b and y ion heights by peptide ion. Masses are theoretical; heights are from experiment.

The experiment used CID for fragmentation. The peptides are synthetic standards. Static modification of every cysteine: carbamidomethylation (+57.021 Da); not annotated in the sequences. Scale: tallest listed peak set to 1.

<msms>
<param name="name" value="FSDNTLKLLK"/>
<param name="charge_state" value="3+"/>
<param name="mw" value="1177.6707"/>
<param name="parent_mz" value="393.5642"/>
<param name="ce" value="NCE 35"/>
<mzs>147.113 187.144 235.108 251.192 260.197 307.734 350.135 358.257 373.281 403.706 415.279 460.248 464.178 472.792 501.376 516.308 516.790 565.225 614.460 678.309 715.508 806.404 829.551 919.488</mzs>
<intensities>0.025 0.001 0.083 0.004 0.011 0.005 0.012 0.007 0.025 0.001 0.121 0.006 0.053 0.732 0.027 1.000 0.718 0.010 0.011 0.003 0.010 0.005 0.003 0.010</intensities>
<label>"y1" "y3++" "b2" "y4++" "y2" "y5++" "b3" "y6++" "y3" "b7++" "y7++" "b8++" "b4" "y8++" "y4" "y9++" "b9++" "b5" "y5" "b6" "y6" "b7" "y7" "b8"</label>
</msms>

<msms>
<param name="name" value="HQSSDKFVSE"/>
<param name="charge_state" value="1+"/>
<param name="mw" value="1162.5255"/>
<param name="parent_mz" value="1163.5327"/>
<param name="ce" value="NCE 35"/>
<mzs>353.157 440.189 555.216 609.324 683.311 724.351 811.383 830.379 898.415 929.448 1016.480 1026.474</mzs>
<intensities>0.008 0.004 0.179 0.146 0.184 0.047 0.073 0.094 0.303 1.000 0.393 0.061</intensities>
<label>"b3" "b4" "b5" "y5" "b6" "y6" "y7" "b7" "y8" "b8" "b9" "y9"</label>
</msms>

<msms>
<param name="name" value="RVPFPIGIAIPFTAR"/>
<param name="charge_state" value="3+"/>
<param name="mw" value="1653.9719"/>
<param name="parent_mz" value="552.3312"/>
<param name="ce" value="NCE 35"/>
<mzs>175.119 246.156 247.640 256.177 296.166 299.179 347.204 352.708 355.721 384.232 388.227 440.774 444.769 473.279 476.292 494.272 500.298 532.834 578.348 581.361 591.325 654.895 700.408 704.409 705.419 710.435 740.937 767.456 775.446 880.540 888.530 945.552 951.577 1058.636 1064.661 1155.688</mzs>
<intensities>0.001 0.004 0.001 0.001 0.095 0.018 0.011 0.026 0.016 0.025 0.004 0.191 0.009 0.030 0.438 0.018 0.019 1.000 0.003 0.013 0.595 0.005 0.001 0.116 0.056 0.032 0.004 0.026 0.083 0.013 0.004 0.022 0.076 0.001 0.028 0.001</intensities>
<label>"y1" "y2" "y4++" "b2" "y5++" "b5++" "y3" "y6++" "b6++" "b7++" "y7++" "b8++" "y8++" "y9++" "b9++" "y4" "b4" "b10++" "y11++" "b11++" "y5" "b12++" "y13++" "y6" "b13++" "b6" "b14++" "b7" "y7" "b8" "y8" "y9" "b9" "y10" "b10" "y11"</label>
</msms>

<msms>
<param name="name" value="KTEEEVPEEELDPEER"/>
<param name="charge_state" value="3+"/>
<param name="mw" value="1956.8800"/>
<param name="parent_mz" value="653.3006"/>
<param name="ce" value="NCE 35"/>
<mzs>217.106 230.150 244.621 265.632 304.162 309.142 323.146 359.193 379.688 407.203 433.204 444.209 471.724 488.235 508.730 530.257 536.246 573.251 600.767 617.278 621.778 645.284 657.309 671.312 714.822 716.346 758.368 763.349 800.355 813.399 827.870 887.411 892.391 915.400 942.441 1016.453 1071.484 1145.496 1200.527 1242.548 1313.611 1428.638</mzs>
<intensities>0.001 0.002 0.002 0.100 0.027 0.001 0.024 0.006 0.045 0.006 0.023 0.025 0.015 0.016 0.030 0.736 0.118 0.005 0.310 0.078 0.738 0.819 0.010 0.053 0.757 1.000 0.278 0.015 0.006 0.013 0.017 0.098 0.039 0.003 0.096 0.028 0.065 0.003 0.113 0.005 0.007 0.040</intensities>
<label>"y3++" "b2" "b4++" "y4++" "y2" "b5++" "y5++" "b3" "y6++" "b7++" "y3" "y7++" "b8++" "b4" "y8++" "y4" "b9++" "y9++" "b10++" "b5" "y10++" "y5" "b11++" "y11++" "b12++" "b6" "y6" "b13++" "y13++" "b7" "b14++" "y7" "b15++" "y15++" "b8" "y8" "b9" "y9" "b10" "y10" "b11" "b12"</label>
</msms>

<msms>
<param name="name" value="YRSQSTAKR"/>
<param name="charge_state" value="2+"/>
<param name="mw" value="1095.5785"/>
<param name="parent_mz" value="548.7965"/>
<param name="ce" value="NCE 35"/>
<mzs>175.119 238.153 268.135 303.214 320.172 362.175 374.251 389.214 397.693 407.204 467.265 475.299 535.262 562.331 622.294 690.389 723.342 777.421 794.379 922.474 933.522</mzs>
<intensities>0.347 0.009 0.034 0.208 0.132 0.081 0.058 0.063 0.032 0.186 0.747 0.145 0.243 0.087 0.074 0.072 0.063 0.401 0.193 1.000 0.026</intensities>
<label>"y1" "y4++" "b4++" "y2" "b2" "b6++" "y3" "y7++" "b7++" "b3" "y8++" "y4" "b4" "y5" "b5" "y6" "b6" "y7" "b7" "b8" "y8"</label>
</msms>

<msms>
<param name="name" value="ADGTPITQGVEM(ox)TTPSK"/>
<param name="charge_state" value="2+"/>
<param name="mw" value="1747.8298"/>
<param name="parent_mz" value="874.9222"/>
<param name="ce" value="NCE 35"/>
<mzs>244.093 331.198 345.140 432.245 442.193 483.234 533.293 547.263 555.277 597.787 654.329 656.325 680.328 702.856 753.379 781.890 784.384 809.371 839.404 841.405 908.439 940.473 965.461 1069.516 1093.519 1194.567 1216.551 1307.651 1317.599 1404.704 1418.647 1505.752 1515.700 1562.773 1602.732</mzs>
<intensities>0.001 0.157 0.034 0.058 0.008 0.002 0.026 0.001 0.046 0.019 0.002 0.017 0.055 1.000 0.038 0.050 0.064 0.154 0.017 0.016 0.039 0.035 0.355 0.021 0.100 0.334 0.013 0.023 0.027 0.295 0.100 0.001 0.002 0.001 0.010</intensities>
<label>"b3" "y3" "b4" "y4" "b5" "y9++" "y5" "y10++" "b6" "y11++" "y12++" "b7" "y6" "y13++" "y14++" "y15++" "b8" "y7" "y16++" "b9" "y8" "b10" "y9" "b11" "y10" "y11" "b12" "y12" "b13" "y13" "b14" "y14" "b15" "y15" "b16"</label>
</msms>

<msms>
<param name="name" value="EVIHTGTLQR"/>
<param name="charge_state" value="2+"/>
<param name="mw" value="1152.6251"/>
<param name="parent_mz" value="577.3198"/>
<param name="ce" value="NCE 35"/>
<mzs>175.119 229.118 303.178 338.193 342.202 369.693 406.722 416.262 426.235 463.264 479.261 490.264 512.799 517.309 574.331 580.309 637.330 675.378 738.378 812.437 851.462 925.521 979.521</mzs>
<intensities>0.109 0.153 0.051 0.031 0.030 0.010 0.991 0.086 0.017 0.697 0.288 0.018 0.171 0.121 0.022 0.004 0.027 1.000 0.014 0.542 0.036 0.160 0.104</intensities>
<label>"y1" "b2" "y2" "y6++" "b3" "b7++" "y7++" "y3" "b8++" "y8++" "b4" "b9++" "y9++" "y4" "y5" "b5" "b6" "y6" "b7" "y7" "b8" "y8" "b9"</label>
</msms>

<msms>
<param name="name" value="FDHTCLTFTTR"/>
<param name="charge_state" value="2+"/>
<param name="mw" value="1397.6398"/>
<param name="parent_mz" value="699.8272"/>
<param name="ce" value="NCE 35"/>
<mzs>263.103 276.167 331.124 377.214 400.162 438.189 500.250 501.209 524.283 562.247 568.779 612.771 625.330 626.293 661.240 738.414 774.324 875.372 898.445 999.493 1022.440 1123.488 1136.552 1224.535 1251.579</mzs>
<intensities>0.006 0.026 0.001 0.090 0.166 0.003 0.008 0.126 0.177 0.004 1.000 0.001 0.284 0.239 0.125 0.214 0.122 0.088 0.532 0.593 0.051 0.026 0.030 0.011 0.003</intensities>
<label>"b2" "y2" "b5++" "y3" "b3" "b7++" "y8++" "b4" "y4" "b9++" "y9++" "b10++" "y5" "y10++" "b5" "y6" "b6" "b7" "y7" "y8" "b8" "b9" "y9" "b10" "y10"</label>
</msms>

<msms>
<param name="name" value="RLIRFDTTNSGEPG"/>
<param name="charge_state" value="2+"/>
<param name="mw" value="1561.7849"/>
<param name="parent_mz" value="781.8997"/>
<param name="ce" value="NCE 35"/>
<mzs>270.192 302.135 359.156 383.277 446.188 451.764 502.288 539.378 559.309 560.231 602.825 631.336 647.307 661.279 686.446 695.857 744.384 762.326 801.473 902.521 1003.568 1024.422 1117.611 1180.523 1204.643 1261.665 1293.607 1390.707 1406.691</mzs>
<intensities>0.007 0.001 0.002 0.012 0.002 0.006 0.008 0.028 0.043 0.009 0.026 0.094 0.003 0.007 0.042 1.000 0.044 0.035 0.197 0.003 0.003 0.002 0.004 0.004 0.001 0.005 0.007 0.007 0.013</intensities>
<label>"b2" "y3" "y4" "b3" "y5" "b7++" "b8++" "b4" "b9++" "y6" "b10++" "b11++" "y12++" "y7" "b5" "b12++" "b13++" "y8" "b6" "b7" "b8" "y10" "b9" "y11" "b10" "b11" "y12" "b12" "y13"</label>
</msms>

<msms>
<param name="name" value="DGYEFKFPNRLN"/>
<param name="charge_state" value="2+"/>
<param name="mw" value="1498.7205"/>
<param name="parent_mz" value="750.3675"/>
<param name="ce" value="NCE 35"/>
<mzs>246.145 336.119 380.709 402.246 444.756 465.162 516.289 518.290 549.748 582.812 612.230 613.342 627.799 664.343 684.341 692.854 740.325 760.410 887.393 888.505 984.446 1035.573 1098.489 1164.616 1254.590 1327.679 1367.674 1384.701</mzs>
<intensities>0.006 0.058 0.003 0.042 0.014 0.114 0.043 0.050 0.010 0.043 0.210 1.000 0.096 0.044 0.301 0.843 0.088 0.559 0.398 0.335 0.012 0.216 0.011 0.026 0.006 0.001 0.003 0.001</intensities>
<label>"y2" "b3" "y6++" "y3" "y7++" "b4" "y4" "y8++" "b9++" "y9++" "b5" "y5" "b10++" "y10++" "b11++" "y11++" "b6" "y6" "b7" "y7" "b8" "y8" "b9" "y9" "b10" "y10" "b11" "y11"</label>
</msms>

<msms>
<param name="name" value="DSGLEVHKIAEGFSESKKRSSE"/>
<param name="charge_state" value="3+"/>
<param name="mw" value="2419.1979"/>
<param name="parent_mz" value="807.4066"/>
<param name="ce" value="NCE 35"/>
<mzs>235.092 260.088 322.124 369.674 373.172 411.227 475.749 478.226 490.264 502.214 519.265 590.304 592.799 601.283 606.321 618.815 621.310 685.831 692.349 721.350 734.416 735.865 738.342 777.892 800.386 821.448 841.939 843.902 866.437 907.950 950.490 960.003 971.997 979.521 1024.524 1037.522 1050.048 1050.558 1081.066 1093.564 1109.577 1153.093 1179.600 1184.591 1236.622 1241.612 1370.655 1383.690 1441.692 1470.722 1554.776 1599.765 1682.871</mzs>
<intensities>0.005 0.061 0.009 0.008 0.073 0.131 0.029 0.253 0.043 0.188 0.121 0.073 0.055 0.098 0.363 0.018 0.627 0.166 0.057 0.744 0.509 0.137 0.200 0.822 0.025 0.286 0.891 0.049 0.189 0.188 0.189 0.985 0.044 0.087 1.000 0.248 0.027 0.082 0.109 0.007 0.156 0.017 0.137 0.051 0.024 0.097 0.051 0.030 0.057 0.002 0.042 0.014 0.010</intensities>
<label>"y2" "b3" "y3" "b7++" "b4" "y7++" "y8++" "y4" "b9++" "b5" "y9++" "b11++" "y10++" "b6" "y5" "b12++" "y11++" "y12++" "b13++" "y13++" "y6" "b14++" "b7" "y14++" "b15++" "y7" "y15++" "b16++" "b8" "b17++" "y8" "y17++" "b18++" "b9" "y18++" "y9" "b19++" "b10" "y19++" "b20++" "y20++" "y21++" "b11" "y10" "b12" "y11" "y12" "b13" "y13" "b14" "y14" "b15" "y15"</label>
</msms>

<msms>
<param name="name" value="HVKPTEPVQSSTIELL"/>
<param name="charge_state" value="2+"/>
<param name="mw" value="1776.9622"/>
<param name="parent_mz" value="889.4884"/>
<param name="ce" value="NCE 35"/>
<mzs>365.230 374.229 462.282 487.313 508.780 552.296 563.330 588.360 595.812 646.336 675.392 692.373 702.878 762.424 767.399 771.425 789.425 820.959 823.941 888.494 989.551 1016.552 1086.604 1103.584 1190.616 1215.647 1291.664 1316.694 1404.748 1413.747 1533.791 1541.842 1640.911</mzs>
<intensities>0.017 0.007 0.007 0.008 0.008 0.010 0.008 0.011 0.022 0.043 0.008 0.177 0.136 0.018 0.569 0.009 0.013 0.031 1.000 0.001 0.003 0.122 0.097 0.048 0.039 0.008 0.032 0.007 0.074 0.098 0.010 0.089 0.008</intensities>
<label>"b3" "y3" "b4" "y4" "b9++" "b10++" "b5" "y5" "b11++" "b12++" "y6" "b6" "b13++" "y7" "b14++" "y14++" "b7" "y15++" "b15++" "b8" "y9" "b9" "y10" "b10" "b11" "y11" "b12" "y12" "b13" "y13" "b14" "y14" "y15"</label>
</msms>

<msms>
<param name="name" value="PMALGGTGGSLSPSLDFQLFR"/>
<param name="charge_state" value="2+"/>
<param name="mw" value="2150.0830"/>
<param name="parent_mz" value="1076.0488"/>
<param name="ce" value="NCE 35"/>
<mzs>413.222 435.271 470.243 527.265 563.330 605.317 628.312 685.334 705.375 710.398 742.355 762.396 812.920 825.425 829.387 841.431 926.484 938.509 942.471 1025.542 1027.522 1029.503 1122.594 1126.556 1209.626 1213.588 1322.710 1326.672 1409.742 1441.699 1466.764 1523.785 1624.833 1681.854 1716.826 1738.876 1829.910 1851.960 1976.979</mzs>
<intensities>0.037 0.059 0.032 0.012 0.072 0.027 0.063 0.053 0.040 0.274 0.059 0.028 0.061 0.138 0.059 0.031 0.091 0.037 0.110 0.036 0.158 0.248 1.000 0.010 0.644 0.018 0.218 0.069 0.075 0.154 0.170 0.159 0.088 0.096 0.014 0.122 0.034 0.012 0.063</intensities>
<label>"b4" "y3" "b5" "b6" "y4" "y10++" "b7" "b8" "y12++" "y5" "b9" "y14++" "y15++" "y6" "b10" "y16++" "y18++" "y7" "b11" "y8" "y20++" "b12" "y9" "b13" "y10" "b14" "y11" "b15" "y12" "b16" "y13" "y14" "y15" "y16" "b18" "y17" "b19" "y18" "b20"</label>
</msms>

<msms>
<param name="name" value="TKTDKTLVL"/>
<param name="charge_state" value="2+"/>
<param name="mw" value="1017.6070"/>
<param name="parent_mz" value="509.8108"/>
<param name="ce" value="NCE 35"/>
<mzs>230.150 231.170 287.202 331.198 338.187 344.254 394.729 395.239 444.263 446.225 459.287 573.397 574.320 675.367 688.424 788.451 789.472 887.520 917.567</mzs>
<intensities>0.309 0.127 0.006 0.048 0.003 0.006 0.036 0.008 1.000 0.124 0.073 0.049 0.086 0.036 0.108 0.188 0.816 0.156 0.001</intensities>
<label>"b2" "y2" "y5++" "b3" "b6++" "y3" "b7++" "y7++" "b8++" "b4" "y8++" "y5" "b5" "b6" "y6" "b7" "y7" "b8" "y8"</label>
</msms>